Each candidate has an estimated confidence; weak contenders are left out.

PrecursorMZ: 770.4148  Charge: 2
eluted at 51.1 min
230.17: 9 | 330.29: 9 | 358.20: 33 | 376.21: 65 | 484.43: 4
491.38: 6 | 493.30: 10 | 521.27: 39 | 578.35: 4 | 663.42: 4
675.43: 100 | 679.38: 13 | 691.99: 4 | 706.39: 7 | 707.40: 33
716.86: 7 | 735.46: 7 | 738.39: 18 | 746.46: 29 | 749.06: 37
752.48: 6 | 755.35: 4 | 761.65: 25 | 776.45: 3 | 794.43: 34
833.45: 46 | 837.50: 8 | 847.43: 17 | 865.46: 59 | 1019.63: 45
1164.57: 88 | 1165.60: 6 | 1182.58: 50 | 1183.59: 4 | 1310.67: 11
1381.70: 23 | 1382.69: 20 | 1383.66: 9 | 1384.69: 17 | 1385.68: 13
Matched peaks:
y(1)	376.21
y(2)	491.38
y(3)	578.35
y(4)	675.43
y(5)	746.46
y(6)	833.45
y(7)	1019.63
y(8)	1182.58
b(1)	358.20
b(2)	521.27
b(3)	707.40
b(4)	794.43
b(5)	865.46
b(8)	1164.57
b(4)-H2O	776.45
b(5)-H2O	847.43
a(1)	330.29
a(2)	493.30
a(3)	679.38
a(5)	837.50
prec-H2O(2+)	761.65
y(8) iso1	1183.59
Shortlist:
- (+229.16)-QYWSAPSDK(+229.16), probability 99%
Modified residues: a TMT 6/10/11-plex tag on the N-terminus and a TMT 6/10/11-plex tag on K9
Theoretical neutral mass: 1538.8135 Da
Mass error: +1.0 ppm
Explained intensity: 78%
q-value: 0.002
From protein: DNA repair nuclease/redox regulator APEX1 (APEX1, P27695)
Location: 117-125
Species: Homo sapiens
Termini: one end was not made by the enzyme

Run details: organism=Homo sapiens. Protease for the digest: trypsin. The spectra come from Orbitrap Fusion Lumos, and fragmentation was by CID. Low-resolution MS/MS; allow 0.5 m/z on fragment masses.